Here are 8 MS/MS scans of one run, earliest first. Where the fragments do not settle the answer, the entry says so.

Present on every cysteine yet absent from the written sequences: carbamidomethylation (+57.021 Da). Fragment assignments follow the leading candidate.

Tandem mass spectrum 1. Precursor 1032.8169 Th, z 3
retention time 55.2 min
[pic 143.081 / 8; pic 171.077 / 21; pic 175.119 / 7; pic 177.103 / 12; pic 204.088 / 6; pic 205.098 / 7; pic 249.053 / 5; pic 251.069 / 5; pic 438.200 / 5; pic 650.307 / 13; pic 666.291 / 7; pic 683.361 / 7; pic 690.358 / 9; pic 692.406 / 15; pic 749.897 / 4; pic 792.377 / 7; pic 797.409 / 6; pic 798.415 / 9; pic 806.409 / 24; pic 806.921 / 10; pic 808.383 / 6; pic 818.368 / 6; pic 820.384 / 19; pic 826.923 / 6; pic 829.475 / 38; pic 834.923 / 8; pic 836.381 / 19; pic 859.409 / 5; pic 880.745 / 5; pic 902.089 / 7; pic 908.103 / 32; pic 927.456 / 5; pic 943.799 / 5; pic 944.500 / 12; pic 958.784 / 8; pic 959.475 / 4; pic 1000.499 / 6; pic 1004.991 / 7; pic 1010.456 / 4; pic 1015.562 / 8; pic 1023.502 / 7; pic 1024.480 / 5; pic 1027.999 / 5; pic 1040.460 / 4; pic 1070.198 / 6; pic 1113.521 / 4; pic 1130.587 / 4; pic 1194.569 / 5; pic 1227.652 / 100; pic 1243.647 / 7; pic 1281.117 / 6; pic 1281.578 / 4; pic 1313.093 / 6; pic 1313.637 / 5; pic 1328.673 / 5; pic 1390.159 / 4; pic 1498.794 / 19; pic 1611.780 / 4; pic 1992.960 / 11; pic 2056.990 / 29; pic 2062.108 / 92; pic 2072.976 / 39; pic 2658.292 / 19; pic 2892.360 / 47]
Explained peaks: y1 = 175.119, y6 = 692.406, y7 = 829.475, y8 = 944.500, y10 = 1130.587, y11 = 1227.652, y14 = 1498.794, y14++ = 749.897, y15++ = 806.409, y16++ = 834.923, y20 = 2072.976, y28++ = 1390.159, y29 = 2892.360, b2 = 205.098, b11 = 1024.480, b14 = 1281.578, y8-NH3 = 927.456, y15-H2O++ = 797.409, y20-H2O++ = 1027.999, y22-NH3++ = 1113.521, y27-CH4SO = 2658.292, a2 = 177.103, int(P[Oxidation]G-CO) = 143.081, int(P[Oxidation]G) = 171.077, int(P[Oxidation]GPP[Oxidation]G) = 438.200
Peptide call: GFP[Oxidation]GPP[Oxidation]GPDGLP[Oxidation]GSM[Oxidation]GP[Oxidation]P[Oxidation]GTPSVDHGFLVTR
Probability: 0.60
Lower-ranked matches: none in contention
Neutral mass: 3095.429 Da

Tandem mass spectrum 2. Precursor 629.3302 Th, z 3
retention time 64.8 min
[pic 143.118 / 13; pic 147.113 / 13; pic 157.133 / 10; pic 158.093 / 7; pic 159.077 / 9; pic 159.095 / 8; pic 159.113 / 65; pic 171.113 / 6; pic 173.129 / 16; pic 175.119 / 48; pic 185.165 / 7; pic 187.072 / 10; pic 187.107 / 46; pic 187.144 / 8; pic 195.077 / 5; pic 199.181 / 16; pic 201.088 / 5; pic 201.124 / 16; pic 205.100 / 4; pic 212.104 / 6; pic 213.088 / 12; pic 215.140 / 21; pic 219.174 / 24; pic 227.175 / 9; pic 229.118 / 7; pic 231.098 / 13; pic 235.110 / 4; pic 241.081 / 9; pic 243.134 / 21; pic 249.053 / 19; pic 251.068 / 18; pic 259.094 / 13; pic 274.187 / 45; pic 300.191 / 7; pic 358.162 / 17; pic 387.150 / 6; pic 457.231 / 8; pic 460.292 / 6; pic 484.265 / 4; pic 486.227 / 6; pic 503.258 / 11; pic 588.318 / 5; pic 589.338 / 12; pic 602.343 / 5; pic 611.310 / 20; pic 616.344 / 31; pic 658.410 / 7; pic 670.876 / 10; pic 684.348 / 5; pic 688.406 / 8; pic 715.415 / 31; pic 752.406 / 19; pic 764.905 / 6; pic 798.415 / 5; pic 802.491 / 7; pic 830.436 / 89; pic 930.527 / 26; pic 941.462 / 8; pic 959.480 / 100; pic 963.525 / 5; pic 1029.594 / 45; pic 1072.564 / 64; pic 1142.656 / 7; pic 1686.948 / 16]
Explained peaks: y1 = 147.113, y4 = 460.292, y5 = 589.338, y6 = 688.406, y8 = 930.527, y9 = 1029.594, y10 = 1142.656, y14++ = 764.905, b2 = 259.094, b3 = 358.162, b2-H2O = 241.081, a2 = 231.098
Peptide call: EEVGEEAIVELVENGK[Methyl]K
Probability: 0.80
Lower-ranked matches: EEVGEEAIVELVENGKK[Methyl], probability 0.05
Same sequence; the site is what is uncertain.
Neutral mass: 1884.969 Da

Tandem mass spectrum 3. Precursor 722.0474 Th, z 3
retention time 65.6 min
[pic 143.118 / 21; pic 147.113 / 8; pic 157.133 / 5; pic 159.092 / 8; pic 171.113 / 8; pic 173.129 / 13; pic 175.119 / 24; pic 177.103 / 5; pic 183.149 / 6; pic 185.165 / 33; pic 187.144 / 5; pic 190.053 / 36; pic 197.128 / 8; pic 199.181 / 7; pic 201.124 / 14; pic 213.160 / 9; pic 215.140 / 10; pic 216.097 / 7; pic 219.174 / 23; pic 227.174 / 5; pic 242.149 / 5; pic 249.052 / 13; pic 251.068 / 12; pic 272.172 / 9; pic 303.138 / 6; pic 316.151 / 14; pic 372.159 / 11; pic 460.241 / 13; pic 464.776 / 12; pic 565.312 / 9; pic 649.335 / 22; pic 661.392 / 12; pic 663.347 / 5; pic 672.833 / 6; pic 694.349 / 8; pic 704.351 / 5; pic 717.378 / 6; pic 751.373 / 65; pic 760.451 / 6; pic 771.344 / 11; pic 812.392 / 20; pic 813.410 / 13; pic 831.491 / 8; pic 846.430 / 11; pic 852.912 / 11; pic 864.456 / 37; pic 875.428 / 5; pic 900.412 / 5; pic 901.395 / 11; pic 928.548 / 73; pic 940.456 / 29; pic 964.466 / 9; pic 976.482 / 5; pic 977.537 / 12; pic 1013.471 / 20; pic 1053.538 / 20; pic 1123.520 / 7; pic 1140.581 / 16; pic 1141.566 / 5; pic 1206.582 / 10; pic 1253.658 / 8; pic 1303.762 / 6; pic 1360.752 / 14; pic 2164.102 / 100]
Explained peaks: y1 = 147.113, y6 = 661.392, y7 = 760.451, y8 = 831.491, y9 = 928.548, y9++ = 464.776, y13 = 1360.752, y18++ = 976.482, b2 = 213.160, b10 = 1123.520, a2 = 185.165
Peptide call: LVSQDNFGFDLPAVEAATK[Methyl]K
Probability: 0.30
Lower-ranked matches: none in contention
Neutral mass: 2163.120 Da

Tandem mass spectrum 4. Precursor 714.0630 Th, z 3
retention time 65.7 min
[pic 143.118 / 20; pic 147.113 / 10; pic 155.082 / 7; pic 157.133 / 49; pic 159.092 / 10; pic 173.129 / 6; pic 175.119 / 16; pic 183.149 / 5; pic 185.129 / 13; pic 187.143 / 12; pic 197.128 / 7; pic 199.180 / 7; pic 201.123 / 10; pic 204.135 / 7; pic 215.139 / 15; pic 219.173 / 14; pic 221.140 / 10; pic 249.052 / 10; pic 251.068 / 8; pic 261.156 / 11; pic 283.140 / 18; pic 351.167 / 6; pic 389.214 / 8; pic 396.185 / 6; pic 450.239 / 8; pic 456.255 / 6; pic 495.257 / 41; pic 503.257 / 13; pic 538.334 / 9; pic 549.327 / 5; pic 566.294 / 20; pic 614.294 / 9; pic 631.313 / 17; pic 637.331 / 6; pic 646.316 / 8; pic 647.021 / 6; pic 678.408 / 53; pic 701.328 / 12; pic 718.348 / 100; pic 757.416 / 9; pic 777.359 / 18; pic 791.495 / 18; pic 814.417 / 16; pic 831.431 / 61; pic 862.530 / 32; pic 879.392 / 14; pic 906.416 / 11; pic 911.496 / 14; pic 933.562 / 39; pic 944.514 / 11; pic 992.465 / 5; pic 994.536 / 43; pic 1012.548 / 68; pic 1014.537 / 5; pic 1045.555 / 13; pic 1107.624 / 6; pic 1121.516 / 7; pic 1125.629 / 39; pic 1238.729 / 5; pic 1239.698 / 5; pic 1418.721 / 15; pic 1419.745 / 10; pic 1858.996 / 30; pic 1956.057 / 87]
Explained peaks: y1 = 147.113, y2 = 204.135, y3 = 261.156, y4 = 389.214, y5 = 503.257, y6 = 631.313, y7 = 718.348, y8 = 831.431, y9 = 944.514, y10 = 1045.555, y13 = 1418.721, y17 = 1858.996, y18 = 1956.057, b2 = 185.129, y6-NH3 = 614.294, y7-NH3 = 701.328, y7-NH3++ = 351.167, b5-NH3 = 450.239, a2 = 157.133, int(PG) = 155.082, int(LS-CO) = 173.129, int(TL-CO) = 187.143, int(TL-H2O) = 197.128, int(LS) = 201.123, int(TL) = 215.139, int(PGQ) = 283.140, int(PGQLK[Methyl]) = 538.334
Peptide call: ALPGQLK[Methyl]PFETLLSQNQGGK
Probability: 0.85
Lower-ranked matches: none in contention
Calculated monoisotopic mass: 2139.1688 Da; Precursor mass error: -0.8 ppm; Cleavages seen: 13 of 19; Neutral mass: 2139.167 Da

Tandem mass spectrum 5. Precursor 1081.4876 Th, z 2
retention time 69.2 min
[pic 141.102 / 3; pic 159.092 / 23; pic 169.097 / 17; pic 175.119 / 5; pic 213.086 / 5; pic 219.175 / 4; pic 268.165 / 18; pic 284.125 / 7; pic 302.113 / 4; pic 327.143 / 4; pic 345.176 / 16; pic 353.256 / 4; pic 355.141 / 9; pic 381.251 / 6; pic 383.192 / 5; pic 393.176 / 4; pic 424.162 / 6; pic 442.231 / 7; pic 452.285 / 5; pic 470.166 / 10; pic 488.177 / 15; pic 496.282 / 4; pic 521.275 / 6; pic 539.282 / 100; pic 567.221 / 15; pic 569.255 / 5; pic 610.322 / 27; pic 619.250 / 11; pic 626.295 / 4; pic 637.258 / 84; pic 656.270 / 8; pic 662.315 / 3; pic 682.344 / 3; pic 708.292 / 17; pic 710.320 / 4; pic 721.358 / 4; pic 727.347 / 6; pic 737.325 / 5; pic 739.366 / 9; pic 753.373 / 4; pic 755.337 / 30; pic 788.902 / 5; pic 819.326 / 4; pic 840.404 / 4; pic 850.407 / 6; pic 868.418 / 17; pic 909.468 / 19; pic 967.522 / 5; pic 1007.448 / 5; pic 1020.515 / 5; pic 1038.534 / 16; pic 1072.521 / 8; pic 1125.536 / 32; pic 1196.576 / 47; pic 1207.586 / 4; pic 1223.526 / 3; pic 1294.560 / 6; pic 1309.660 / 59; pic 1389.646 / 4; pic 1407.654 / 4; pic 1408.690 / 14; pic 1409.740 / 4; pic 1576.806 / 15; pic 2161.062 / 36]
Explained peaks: y5 = 637.258, y6 = 708.292, y9 = 1007.448, y11 = 1223.526, y12 = 1294.560, y13 = 1407.654, b4 = 488.177, b6 = 656.270, b7 = 755.337, b8 = 868.418, y3-H3PO4 = 345.176, y4-H3PO4 = 442.231, y5-H3PO4 = 539.282, y5-H2O = 619.250, y6-H3PO4 = 610.322, y7-H3PO4 = 739.366, y7-H2O = 819.326, y9-H3PO4 = 909.468, y11-H3PO4 = 1125.536, y12-H3PO4 = 1196.576, y13-H3PO4 = 1309.660, y13-H2O = 1389.646, y16-H3PO4 = 1576.806, y16-H3PO4++ = 788.902, b3-H2O = 355.141, b4-H2O = 470.166, b5-H2O = 567.221, b7-H2O = 737.325, b8-H2O = 850.407, a7 = 727.347, int(PA-CO) = 141.102, int(PA) = 169.097, int(DP) = 213.086, int(PAV) = 268.165, int(DPA) = 284.125, int(WD) = 302.113, int(PAVL) = 381.251, int(DPAV) = 383.192, int(PAVLA) = 452.285, Imm-W = 159.092
Peptide call: EGWDPAVLASEGLEAPPS[Phospho]EK
Probability: 0.95
Lower-ranked matches: none in contention
Calculated monoisotopic mass: 2160.9616 Da; Precursor mass error: -0.5 ppm; Cleavages seen: 8 of 19; Neutral mass: 2160.961 Da

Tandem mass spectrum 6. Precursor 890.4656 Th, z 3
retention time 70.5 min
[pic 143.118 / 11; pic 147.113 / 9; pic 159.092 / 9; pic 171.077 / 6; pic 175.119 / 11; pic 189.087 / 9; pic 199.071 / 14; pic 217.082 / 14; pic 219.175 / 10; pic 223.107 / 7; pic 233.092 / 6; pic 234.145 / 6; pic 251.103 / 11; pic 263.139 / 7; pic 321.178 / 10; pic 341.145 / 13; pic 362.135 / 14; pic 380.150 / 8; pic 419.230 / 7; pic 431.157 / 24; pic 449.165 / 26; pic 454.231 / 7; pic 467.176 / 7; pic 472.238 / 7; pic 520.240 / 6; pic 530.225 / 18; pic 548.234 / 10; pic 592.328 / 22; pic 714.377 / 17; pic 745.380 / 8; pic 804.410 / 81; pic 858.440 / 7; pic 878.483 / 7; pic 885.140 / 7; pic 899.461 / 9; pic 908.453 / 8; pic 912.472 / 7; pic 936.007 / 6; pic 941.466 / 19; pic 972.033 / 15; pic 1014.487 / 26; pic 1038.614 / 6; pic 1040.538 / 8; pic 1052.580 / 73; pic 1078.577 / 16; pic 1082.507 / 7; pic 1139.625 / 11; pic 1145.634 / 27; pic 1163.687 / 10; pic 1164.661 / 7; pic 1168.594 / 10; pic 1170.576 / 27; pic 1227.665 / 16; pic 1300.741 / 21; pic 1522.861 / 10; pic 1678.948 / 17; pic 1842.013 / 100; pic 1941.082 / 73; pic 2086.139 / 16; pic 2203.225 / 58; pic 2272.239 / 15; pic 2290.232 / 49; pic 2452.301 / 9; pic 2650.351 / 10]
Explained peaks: y1 = 147.113, y2 = 234.145, y3 = 321.178, y6 = 592.328, y8 = 804.410, y9 = 941.466, y10 = 1040.538, y11 = 1168.594, y15 = 1678.948, y16 = 1842.013, y17 = 1941.082, y18++ = 1052.580, y19 = 2203.225, y20 = 2290.232, y20++ = 1145.634, b2 = 217.082, b3 = 380.150, b4 = 467.176, y18-H2O = 2086.139, y20-H2O = 2272.239, b2-H2O = 199.071, b3-H2O = 362.135, b4-H2O = 449.165, b5-H2O = 548.234, a2 = 189.087, int(SY-CO) = 223.107, int(SY-H2O) = 233.092, int(SY) = 251.103, int(VY) = 263.139, Imm-K(ac) = 143.118
Peptide call: ESYSVYVYK[Acetyl]VLKQVHPDTGISSK
Probability: 0.60
Lower-ranked matches: ESYSVYVYKVLK[Acetyl]QVHPDTGISSK, probability 0.30
Same sequence; the site is what is uncertain.
Neutral mass: 2668.375 Da

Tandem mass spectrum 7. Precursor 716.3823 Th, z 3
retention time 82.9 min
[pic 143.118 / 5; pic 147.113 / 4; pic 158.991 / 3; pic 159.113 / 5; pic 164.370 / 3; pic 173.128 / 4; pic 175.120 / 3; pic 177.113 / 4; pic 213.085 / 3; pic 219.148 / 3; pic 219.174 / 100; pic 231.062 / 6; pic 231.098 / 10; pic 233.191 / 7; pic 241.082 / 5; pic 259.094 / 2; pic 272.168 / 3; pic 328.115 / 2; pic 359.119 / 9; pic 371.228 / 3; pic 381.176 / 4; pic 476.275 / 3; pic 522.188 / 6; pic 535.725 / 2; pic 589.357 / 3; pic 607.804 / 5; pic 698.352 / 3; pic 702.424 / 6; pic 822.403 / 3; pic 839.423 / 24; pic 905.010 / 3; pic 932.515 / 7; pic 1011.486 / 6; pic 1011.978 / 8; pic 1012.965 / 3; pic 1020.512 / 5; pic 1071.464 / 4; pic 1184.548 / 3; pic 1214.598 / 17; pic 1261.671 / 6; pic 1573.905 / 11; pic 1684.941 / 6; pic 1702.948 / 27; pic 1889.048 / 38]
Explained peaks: y1 = 147.113, y4 = 476.275, y5 = 589.357, y8 = 932.515, y11 = 1261.671, y14 = 1573.905, y15 = 1702.948, y17 = 1889.048, b2 = 259.094, y15-H2O = 1684.941, b2-H2O = 241.082, b3-H2O = 328.115, a2 = 231.098
Peptide call: EESVEAVK[Methyl]SLETEILESLK
Probability: 0.35
Lower-ranked matches: none in contention
Neutral mass: 2146.125 Da

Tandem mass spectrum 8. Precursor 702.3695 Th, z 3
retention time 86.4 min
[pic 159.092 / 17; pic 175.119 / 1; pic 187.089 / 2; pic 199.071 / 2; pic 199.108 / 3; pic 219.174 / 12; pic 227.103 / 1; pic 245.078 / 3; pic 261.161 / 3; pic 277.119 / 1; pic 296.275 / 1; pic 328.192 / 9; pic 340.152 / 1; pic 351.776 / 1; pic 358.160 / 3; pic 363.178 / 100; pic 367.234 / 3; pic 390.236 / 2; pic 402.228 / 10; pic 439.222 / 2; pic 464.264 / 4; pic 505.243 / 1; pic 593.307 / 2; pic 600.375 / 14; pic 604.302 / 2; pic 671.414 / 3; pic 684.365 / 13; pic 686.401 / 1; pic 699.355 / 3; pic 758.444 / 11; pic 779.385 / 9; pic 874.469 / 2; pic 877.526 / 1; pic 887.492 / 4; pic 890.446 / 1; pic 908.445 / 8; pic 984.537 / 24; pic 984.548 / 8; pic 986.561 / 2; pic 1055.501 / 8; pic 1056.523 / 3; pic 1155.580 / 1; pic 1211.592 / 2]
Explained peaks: y3 = 390.236, y5 = 600.375, y6 = 671.414, y7 = 758.444, y8 = 887.492, y9 = 984.537, y15++ = 874.469, b2 = 245.078, b3 = 358.160, b5 = 604.302, b3-H2O = 340.152, b4-H2O = 439.222, int(PLK[Formyl]) = 367.234, Imm-W = 159.092
Peptide call: EDLVFIFWAPESAPLK[Formyl]SK
Probability: 0.55
Lower-ranked matches: EDLVFIFWAPESAPLKSK[Formyl], probability 0.30
Same sequence; the site is what is uncertain.
Neutral mass: 2104.087 Da

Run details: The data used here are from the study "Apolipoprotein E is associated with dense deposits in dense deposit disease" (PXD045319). Sample origin: Homo sapiens. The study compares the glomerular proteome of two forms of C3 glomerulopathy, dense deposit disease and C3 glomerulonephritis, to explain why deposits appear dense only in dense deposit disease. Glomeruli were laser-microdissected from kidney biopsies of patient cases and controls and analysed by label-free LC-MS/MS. Proteolysis was carried out with trypsin.